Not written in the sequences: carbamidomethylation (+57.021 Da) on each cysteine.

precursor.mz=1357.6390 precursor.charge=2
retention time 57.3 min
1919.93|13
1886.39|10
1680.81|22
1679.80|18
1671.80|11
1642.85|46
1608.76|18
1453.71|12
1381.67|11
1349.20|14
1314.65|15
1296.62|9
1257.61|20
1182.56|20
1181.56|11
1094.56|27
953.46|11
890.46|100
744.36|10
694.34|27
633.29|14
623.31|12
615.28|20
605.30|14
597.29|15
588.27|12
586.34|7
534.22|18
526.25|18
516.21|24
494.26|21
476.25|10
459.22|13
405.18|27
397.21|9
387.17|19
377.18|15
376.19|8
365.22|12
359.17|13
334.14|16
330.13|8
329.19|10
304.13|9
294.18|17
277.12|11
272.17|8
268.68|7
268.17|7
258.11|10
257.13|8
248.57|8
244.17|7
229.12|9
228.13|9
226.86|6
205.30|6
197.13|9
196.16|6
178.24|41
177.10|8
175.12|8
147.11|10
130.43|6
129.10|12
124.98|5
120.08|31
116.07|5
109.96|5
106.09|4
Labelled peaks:
120.08 → immonium F
129.10 → y1-H2O
147.11 → y1
197.13 → int PV
229.12 → int EV
258.11 → b3
268.17 → int PVA
277.12 → int FE
294.18 → y2
304.13 → int VGM(ox)
330.13 → int AEE
334.14 → int GFE
365.22 → y3
376.19 → int FEV
377.18 → a4
387.17 → b4-H2O
397.21 → int PVAE
405.18 → b4
476.25 → y4-H2O
494.26 → y4
516.21 → b5-H2O
526.25 → int PVAEE
534.22 → b5
597.29 → int PVAEEA
605.30 → y5-H2O
615.28 → b6-H2O
623.31 → y5
633.29 → b6
694.34 → y6
890.46 → y8
1094.56 → y10
1257.61 → y11
1608.76 → y14
1679.80 → y15
1680.81 → y15 13C
Best hit: EAGFEVVGM(ox)VASYTYGFPVAEEAFK
Est. probability: 99%
Modifications: oxidation on M9
Elemental formula: C126H180N26O39S
Explained intensity: 62%
Bonds covered: 15 of 24
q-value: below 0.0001
Order not shown by the fragments: E1-G3, V7-V10, S12-T14, G16-F17, P18-V19

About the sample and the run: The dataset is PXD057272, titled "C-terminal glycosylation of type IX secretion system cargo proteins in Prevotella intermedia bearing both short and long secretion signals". The origin of the sample is Prevotella intermedia ATCC 25611 = DSM 20706. Recorded for this sample: strain: ATCC 25611; medium: brain-heart infusion and tryptic soy broth with hemin, vitamin K and cysteine; time: 24 h growth. The digestion used trypsin. Acquired on Orbitrap Fusion Lumos.